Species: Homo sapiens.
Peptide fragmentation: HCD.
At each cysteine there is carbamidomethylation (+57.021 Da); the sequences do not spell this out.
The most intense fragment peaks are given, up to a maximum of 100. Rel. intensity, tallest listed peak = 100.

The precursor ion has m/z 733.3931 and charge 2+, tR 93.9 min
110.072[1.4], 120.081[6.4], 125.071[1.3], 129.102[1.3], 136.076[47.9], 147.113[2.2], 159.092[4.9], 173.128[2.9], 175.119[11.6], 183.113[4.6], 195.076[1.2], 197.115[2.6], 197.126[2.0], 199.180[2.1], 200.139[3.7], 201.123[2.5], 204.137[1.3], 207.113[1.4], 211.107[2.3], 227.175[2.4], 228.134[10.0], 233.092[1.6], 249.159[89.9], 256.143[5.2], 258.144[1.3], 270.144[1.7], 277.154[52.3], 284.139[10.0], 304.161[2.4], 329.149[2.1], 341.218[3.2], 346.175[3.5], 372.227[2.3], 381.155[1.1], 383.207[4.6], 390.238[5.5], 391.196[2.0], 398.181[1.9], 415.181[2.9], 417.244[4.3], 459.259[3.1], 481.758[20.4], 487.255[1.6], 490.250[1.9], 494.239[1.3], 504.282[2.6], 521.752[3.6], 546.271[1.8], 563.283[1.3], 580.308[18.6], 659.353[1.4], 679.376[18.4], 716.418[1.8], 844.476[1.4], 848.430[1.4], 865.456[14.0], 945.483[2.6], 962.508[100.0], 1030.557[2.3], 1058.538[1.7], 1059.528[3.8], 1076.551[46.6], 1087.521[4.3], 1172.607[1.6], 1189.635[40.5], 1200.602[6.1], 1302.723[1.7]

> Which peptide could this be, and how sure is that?
YIINPWVYLER
Assignment confidence: confident
Competing matches: none close

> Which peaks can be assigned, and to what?
136.08 → immonium Y
159.09 → immonium W
175.12 → y1
199.18 → internal II-CO
200.14 → internal IN-CO
227.18 → internal II
228.13 → internal IN
249.16 → a2
256.14 → internal PW-CO
277.15 → b2
284.14 → internal PW
304.16 → y2
341.22 → internal IIN
372.23 → b3-H2O
383.21 → internal PWV
390.24 → b3
398.18 → internal NPW
417.24 → y3
481.76 → y7 2+
487.26 → b4-NH3
504.28 → b4
546.27 → internal PWVY
563.28 → y4-NH3
580.31 → y4
659.35 → internal PWVYL
679.38 → y5
848.43 → y6-NH3
865.46 → y6
945.48 → y7-NH3
962.51 → y7
1058.54 → y8-H2O
1059.53 → y8-NH3
1076.55 → y8
1172.61 → y9-NH3
1189.64 → y9
1302.72 → y10

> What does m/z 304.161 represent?
That peak, m/z 304.161, is y2: the last 2 residues (ER), charge 1+.